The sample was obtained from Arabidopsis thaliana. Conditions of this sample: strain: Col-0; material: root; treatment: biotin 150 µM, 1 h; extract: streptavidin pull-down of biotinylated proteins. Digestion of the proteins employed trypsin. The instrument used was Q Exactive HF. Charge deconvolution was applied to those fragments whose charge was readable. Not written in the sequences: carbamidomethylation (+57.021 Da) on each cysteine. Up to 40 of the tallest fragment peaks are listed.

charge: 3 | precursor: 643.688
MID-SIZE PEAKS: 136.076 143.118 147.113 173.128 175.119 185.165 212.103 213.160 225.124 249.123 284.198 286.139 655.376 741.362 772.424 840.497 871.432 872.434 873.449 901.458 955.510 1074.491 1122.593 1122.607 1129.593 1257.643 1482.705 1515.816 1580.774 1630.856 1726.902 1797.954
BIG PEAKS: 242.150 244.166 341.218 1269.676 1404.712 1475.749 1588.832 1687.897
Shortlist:
1) IQVIAFQSSDGKPNSIPK [0.99]
Calculated mass: 1928.0367 Da | Share of listed intensity explained: 66% | Backbone bonds with an ion: 10 of 17 | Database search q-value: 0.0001 | Neutral mass: 1928.042 Da | Order not fixed by the main ion series: I1-Q2, S8-D10, G11-K12, P13-I16
Annotation:
242.150 → b2
244.166 → y2
1687.897 → y16
1475.749 → y14
1588.832 → y15
1404.712 → y13
341.218 → b3
1129.593 → y11
1257.643 → y12
655.376 → y6
1797.954 → y17-H2O
185.165 → internal VI-CO
225.124 → b2-NH3
213.160 → internal VI
284.198 → internal VIA
147.113 → y1
840.497 → y8
212.103 → internal PN